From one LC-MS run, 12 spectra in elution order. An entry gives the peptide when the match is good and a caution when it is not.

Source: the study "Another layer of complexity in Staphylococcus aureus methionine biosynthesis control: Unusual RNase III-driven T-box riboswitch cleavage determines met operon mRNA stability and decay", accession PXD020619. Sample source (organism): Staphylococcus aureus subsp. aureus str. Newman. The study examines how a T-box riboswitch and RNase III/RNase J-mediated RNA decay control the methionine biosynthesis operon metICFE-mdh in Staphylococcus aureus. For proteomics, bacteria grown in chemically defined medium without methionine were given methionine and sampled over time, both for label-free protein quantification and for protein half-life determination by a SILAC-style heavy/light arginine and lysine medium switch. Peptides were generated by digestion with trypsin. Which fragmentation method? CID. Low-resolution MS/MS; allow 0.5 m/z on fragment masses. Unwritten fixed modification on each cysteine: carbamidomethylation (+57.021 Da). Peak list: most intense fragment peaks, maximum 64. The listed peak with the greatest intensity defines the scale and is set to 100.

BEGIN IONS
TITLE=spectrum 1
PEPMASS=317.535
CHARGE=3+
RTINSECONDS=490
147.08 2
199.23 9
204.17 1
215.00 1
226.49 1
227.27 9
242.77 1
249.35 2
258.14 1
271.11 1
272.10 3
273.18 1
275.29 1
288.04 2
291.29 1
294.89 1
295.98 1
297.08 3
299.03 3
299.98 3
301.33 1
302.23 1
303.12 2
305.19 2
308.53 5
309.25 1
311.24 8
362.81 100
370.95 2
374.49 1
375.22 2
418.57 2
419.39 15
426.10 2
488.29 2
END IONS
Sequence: LLVGQHKR, probability 50%
Precursor neutral mass: 949.583 Da
Peak annotations: {"362.81": "y6^2", "419.39": "y7^2", "227.27": "b2", "199.23": "a2"}

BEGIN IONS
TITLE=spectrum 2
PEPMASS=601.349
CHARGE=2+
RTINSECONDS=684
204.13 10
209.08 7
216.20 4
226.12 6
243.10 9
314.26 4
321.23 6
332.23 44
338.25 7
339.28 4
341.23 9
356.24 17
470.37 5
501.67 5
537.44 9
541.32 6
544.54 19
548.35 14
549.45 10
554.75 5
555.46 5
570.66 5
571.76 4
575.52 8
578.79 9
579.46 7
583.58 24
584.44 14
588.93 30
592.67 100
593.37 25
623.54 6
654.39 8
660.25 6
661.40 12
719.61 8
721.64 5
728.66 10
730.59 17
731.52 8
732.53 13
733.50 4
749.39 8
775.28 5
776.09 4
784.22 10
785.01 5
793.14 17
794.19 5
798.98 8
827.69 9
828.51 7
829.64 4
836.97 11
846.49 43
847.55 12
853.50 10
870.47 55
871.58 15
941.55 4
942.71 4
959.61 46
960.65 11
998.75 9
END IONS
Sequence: no confident match
Precursor neutral mass: 1200.683 Da

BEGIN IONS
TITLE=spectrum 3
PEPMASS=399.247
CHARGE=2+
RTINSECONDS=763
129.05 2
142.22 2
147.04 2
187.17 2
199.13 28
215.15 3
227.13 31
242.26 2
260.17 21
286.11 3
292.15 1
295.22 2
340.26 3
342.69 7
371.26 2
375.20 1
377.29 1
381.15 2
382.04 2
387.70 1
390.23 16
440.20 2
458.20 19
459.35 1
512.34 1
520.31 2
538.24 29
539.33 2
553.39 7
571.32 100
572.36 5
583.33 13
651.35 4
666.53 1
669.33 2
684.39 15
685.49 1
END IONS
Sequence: ILISSHK, probability 90%
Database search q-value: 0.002 | Protein: ABC transporter ATP-binding protein (NWMN_1867, A0A0H3K9G3) | Precursor neutral mass: 796.479 Da | Residues the ladder does not order: S5-H6
Peak annotations: {"371.26": "y3", "458.20": "y4", "571.32": "y5", "286.11": "y5^2", "684.39": "y6", "342.69": "y6^2", "227.13": "b2", "340.26": "b3", "651.35": "b6", "553.39": "y5-H2O", "199.13": "a2", "390.23": "parent-H2O^2", "459.35": "y4 M+1", "572.36": "y5 M+1", "685.49": "y6 M+1"}

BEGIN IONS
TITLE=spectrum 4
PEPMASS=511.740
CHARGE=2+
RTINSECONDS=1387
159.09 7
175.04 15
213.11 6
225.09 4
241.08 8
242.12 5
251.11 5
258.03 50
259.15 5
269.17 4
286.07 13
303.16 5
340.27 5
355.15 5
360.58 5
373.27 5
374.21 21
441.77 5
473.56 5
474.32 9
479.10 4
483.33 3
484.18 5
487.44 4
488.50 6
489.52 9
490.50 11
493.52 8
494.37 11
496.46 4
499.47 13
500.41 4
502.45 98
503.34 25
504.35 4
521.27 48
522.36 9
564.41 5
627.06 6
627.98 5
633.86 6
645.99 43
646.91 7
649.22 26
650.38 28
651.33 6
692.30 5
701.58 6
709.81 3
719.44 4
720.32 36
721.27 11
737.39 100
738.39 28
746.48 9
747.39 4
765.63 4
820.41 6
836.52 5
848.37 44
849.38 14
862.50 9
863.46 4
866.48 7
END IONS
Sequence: no reliable match
Precursor neutral mass: 1021.465 Da

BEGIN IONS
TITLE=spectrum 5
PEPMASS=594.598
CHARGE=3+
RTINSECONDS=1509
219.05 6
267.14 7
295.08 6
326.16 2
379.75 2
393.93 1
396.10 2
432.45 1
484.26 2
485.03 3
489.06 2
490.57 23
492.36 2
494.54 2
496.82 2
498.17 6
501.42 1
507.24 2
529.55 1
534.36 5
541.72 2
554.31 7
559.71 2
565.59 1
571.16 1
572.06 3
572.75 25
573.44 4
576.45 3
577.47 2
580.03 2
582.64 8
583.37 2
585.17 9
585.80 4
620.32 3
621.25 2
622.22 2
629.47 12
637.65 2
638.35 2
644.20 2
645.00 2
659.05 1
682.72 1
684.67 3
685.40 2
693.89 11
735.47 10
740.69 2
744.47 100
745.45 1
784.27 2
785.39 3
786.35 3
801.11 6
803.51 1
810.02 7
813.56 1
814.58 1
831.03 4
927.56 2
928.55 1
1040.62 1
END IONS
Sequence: YMTELPCETCHGKR, probability 99%
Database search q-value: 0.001 | Protein: UvrABC system protein A (uvrA, P63382) | Precursor neutral mass: 1780.772 Da | Residues the ladder does not order: P6-E8, T9-R14
Peak annotations: {"379.75": "y6^2", "572.75": "y9^2", "629.47": "y10^2", "693.89": "y11^2", "744.47": "y12^2", "810.02": "y13^2", "295.08": "b2", "490.57": "y12-H2O^3", "507.24": "b4-H2O", "554.31": "b9-H2O^2", "267.14": "a2", "735.47": "b6 or y12-H2O^2"}

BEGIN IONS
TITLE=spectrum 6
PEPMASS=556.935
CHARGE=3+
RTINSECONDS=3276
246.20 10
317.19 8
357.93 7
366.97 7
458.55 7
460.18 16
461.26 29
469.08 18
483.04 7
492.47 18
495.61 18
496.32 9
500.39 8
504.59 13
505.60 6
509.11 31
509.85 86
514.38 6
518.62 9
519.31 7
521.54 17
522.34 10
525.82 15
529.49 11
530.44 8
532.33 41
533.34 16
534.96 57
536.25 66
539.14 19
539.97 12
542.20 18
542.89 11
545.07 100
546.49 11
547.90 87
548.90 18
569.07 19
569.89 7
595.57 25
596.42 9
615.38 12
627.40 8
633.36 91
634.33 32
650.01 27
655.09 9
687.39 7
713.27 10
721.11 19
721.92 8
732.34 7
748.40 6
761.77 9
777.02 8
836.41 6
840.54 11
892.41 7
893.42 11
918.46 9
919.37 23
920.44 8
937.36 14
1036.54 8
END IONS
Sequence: ICNQESDTSLFLNK, probability 40%
Precursor neutral mass: 1667.783 Da
Peak annotations: {"937.36": "y8", "469.08": "y8^2", "732.34": "b6", "518.62": "b9^2", "761.77": "b13^2", "509.11": "b9-H2O^2", "246.20": "a2"}

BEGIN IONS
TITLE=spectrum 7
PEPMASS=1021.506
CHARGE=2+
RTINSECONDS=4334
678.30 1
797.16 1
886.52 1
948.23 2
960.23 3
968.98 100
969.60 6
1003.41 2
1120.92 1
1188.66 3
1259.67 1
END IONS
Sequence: unidentified
Precursor neutral mass: 2040.997 Da

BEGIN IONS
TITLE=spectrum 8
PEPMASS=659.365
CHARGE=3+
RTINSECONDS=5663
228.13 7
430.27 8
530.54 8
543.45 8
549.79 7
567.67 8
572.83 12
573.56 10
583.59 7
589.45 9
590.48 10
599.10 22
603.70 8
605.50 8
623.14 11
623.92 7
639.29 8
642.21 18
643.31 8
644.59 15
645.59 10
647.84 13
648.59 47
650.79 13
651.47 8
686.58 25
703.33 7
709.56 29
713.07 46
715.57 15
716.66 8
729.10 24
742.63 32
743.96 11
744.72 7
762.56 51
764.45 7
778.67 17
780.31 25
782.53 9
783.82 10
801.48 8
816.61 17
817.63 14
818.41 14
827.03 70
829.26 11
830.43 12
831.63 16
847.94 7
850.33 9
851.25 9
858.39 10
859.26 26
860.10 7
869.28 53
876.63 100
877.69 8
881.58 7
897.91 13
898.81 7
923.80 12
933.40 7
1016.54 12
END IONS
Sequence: unassigned
Precursor neutral mass: 1975.073 Da

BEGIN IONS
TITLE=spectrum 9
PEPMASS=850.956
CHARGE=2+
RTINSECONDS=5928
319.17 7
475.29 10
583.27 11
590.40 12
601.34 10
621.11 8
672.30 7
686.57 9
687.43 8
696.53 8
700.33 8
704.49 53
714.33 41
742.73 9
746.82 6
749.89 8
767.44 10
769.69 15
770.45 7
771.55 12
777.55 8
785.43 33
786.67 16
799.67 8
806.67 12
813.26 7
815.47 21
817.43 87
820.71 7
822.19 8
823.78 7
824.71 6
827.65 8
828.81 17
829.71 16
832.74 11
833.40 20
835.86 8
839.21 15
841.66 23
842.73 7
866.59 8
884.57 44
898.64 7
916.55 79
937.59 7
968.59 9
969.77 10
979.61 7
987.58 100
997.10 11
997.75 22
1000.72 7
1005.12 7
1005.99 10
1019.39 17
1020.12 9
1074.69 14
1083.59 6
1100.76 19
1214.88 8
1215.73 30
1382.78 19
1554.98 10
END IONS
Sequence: no reliable match
Precursor neutral mass: 1699.897 Da

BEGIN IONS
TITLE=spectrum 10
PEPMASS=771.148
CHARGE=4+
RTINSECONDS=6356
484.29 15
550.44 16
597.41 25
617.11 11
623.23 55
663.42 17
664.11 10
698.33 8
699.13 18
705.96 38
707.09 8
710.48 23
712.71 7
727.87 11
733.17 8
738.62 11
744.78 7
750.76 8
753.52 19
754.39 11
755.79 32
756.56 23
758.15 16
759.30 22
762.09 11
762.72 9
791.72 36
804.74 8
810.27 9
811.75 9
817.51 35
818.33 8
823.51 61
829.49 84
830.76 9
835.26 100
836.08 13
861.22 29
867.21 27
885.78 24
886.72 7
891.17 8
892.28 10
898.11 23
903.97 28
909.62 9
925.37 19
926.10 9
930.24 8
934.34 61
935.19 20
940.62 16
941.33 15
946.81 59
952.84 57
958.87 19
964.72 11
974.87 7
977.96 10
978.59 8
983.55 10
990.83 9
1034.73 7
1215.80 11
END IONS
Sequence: not identified
Precursor neutral mass: 3080.563 Da

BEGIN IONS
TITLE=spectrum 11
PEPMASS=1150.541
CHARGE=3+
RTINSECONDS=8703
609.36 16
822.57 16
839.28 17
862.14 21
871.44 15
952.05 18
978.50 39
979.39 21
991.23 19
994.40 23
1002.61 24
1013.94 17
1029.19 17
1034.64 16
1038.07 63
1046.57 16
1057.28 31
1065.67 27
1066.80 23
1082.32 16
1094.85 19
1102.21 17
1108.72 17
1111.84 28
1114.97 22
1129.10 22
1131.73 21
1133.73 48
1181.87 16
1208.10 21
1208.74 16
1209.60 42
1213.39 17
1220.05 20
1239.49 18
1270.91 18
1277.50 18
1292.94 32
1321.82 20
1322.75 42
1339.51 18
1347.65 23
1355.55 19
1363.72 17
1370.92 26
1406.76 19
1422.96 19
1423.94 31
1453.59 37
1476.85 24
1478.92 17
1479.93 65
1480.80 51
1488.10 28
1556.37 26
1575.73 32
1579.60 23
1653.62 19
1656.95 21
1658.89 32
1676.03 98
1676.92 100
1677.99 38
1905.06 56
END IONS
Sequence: unassigned
Precursor neutral mass: 3448.601 Da

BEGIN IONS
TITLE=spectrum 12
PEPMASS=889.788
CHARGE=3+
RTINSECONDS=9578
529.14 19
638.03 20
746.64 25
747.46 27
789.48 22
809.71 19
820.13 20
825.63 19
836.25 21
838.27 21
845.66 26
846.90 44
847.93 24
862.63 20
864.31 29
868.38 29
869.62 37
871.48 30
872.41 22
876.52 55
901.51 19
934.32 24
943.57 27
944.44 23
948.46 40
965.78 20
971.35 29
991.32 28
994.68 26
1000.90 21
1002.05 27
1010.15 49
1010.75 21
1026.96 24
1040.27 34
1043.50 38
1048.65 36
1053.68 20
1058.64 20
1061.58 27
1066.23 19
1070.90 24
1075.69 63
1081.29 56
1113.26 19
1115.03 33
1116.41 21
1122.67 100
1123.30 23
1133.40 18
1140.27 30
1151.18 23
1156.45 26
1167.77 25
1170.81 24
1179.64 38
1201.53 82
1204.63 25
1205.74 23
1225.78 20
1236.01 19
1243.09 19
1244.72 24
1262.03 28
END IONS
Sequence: no peptide assigned
Precursor neutral mass: 2666.342 Da